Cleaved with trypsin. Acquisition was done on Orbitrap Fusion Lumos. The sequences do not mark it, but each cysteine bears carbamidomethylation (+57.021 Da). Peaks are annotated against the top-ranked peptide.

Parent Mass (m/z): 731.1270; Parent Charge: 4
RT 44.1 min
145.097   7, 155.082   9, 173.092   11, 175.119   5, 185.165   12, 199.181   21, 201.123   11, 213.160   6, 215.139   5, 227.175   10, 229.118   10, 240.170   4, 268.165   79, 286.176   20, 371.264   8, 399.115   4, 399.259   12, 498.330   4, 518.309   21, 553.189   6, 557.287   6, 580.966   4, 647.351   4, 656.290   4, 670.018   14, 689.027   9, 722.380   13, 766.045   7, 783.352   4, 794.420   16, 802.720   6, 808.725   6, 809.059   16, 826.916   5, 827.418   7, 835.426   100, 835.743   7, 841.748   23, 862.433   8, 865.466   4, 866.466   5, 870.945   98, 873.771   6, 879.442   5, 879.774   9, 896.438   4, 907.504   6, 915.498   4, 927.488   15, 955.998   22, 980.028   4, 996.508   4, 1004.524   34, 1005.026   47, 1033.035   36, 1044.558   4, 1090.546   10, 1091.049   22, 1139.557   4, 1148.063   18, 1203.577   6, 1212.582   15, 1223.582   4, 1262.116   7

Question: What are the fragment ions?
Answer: y(1) +R = 175.119; y(4) +PFV = 518.309; y(5) +E = 647.351; y(6) +F = 794.420; y(7) +I = 907.504; y(8) +H = 1044.558; y(11) 2+ +NRE = 722.380; y(13) 2+ +PE = 835.426; y(13) 3+ = 557.287; y(14) 2+ +A = 870.945; y(14) 3+ = 580.966; y(15) 2+ +I = 927.488; y(16) 2+ +G = 955.998; y(17) 2+ +P = 1004.524; y(17) 3+ = 670.018; y(18) 2+ +G = 1033.035; y(18) 3+ = 689.027; y(19) 2+ +D = 1090.546; y(20) 2+ +D = 1148.063; y(21) 2+ +E = 1212.582; y(21) 3+ = 808.725; y(22) 2+ +V = 1262.116; y(22) 3+ = 841.748; y(23) 3+ +I = 879.442; b(2) +AT = 173.092; b(3) +L = 286.176; b(4) +I = 399.259; b(5) +V = 498.330; y(13)-NH3 2+ = 826.916; y(14)-NH3 2+ = 862.433; y(20)-NH3 2+ = 1139.557; y(21)-H2O 2+ = 1203.577; b(2)-H2O = 155.082; b(3)-H2O = 268.165; b(9)-H2O = 896.438; a(2) = 145.097; a(4) = 371.264; int. IV-CO = 185.165; int. LI-CO = 199.181; int. VE-CO = 201.123; int. IV = 213.160; int. TL = 215.139; int. LI = 227.175; int. VE = 229.118; y(21) 3+ M+1 = 809.059; y(13)-NH3 2+ M+1 = 827.418; y(23) 3+ M+1 = 879.774; y(17) 2+ M+1 = 1005.026; y(19) 2+ M+1 = 1091.049

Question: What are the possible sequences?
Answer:
- ATLIVEDDGPGIAPENREHIFEPFVR	0.99

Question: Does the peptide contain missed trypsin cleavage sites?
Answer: 1 (after R17).